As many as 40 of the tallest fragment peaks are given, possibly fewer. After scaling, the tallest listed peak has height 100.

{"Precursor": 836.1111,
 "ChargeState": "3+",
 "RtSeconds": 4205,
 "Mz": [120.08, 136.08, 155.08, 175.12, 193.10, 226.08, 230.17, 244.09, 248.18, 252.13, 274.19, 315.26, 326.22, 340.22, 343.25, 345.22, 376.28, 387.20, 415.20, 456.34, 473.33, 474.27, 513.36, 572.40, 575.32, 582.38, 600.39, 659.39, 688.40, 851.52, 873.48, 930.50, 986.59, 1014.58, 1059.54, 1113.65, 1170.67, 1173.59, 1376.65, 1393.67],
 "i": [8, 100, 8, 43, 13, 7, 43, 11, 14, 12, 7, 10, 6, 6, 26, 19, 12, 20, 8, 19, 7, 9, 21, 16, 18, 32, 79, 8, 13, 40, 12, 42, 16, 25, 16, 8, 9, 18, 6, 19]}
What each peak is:
136.08  Imm-Y
155.08  internal PG
175.12  y1
226.08  internal NE-H2O
230.17  intact tag
244.09  internal NE
252.13  internal PPG
274.19  y2
315.26  a1
343.25  b1
345.22  y3
415.20  internal PPGY
456.34  b2
474.27  y4
513.36  b3
572.40  a4
575.32  y5
582.38  b4-H2O
600.39  b4
688.40  y6
851.52  b7
873.48  y8
930.50  y9
986.59  a8
1014.58  b8
1059.54  y10
1113.65  b9
1170.67  b10
1173.59  y11
1376.65  y13-NH3
1393.67  y13
Top hit: [+229.1629]-LIGSPPGYVGYNEGGQLTEAVR
Posterior probability: 99%
Modifications: a TMT 6/10/11-plex tag on the N-terminus; Monoisotopic mass: 2505.3066 Da; Error: +1.9 ppm; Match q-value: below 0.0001; Residues whose order the peaks leave open: P5-G7, G15-Q16

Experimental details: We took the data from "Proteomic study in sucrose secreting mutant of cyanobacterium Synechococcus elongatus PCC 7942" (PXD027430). Organism of origin: Synechococcus elongatus PCC 7942 = FACHB-805. Sample conditions: strain: PCC 7942. The enzyme used for digestion was trypsin. Spectrometer: Q Exactive HF.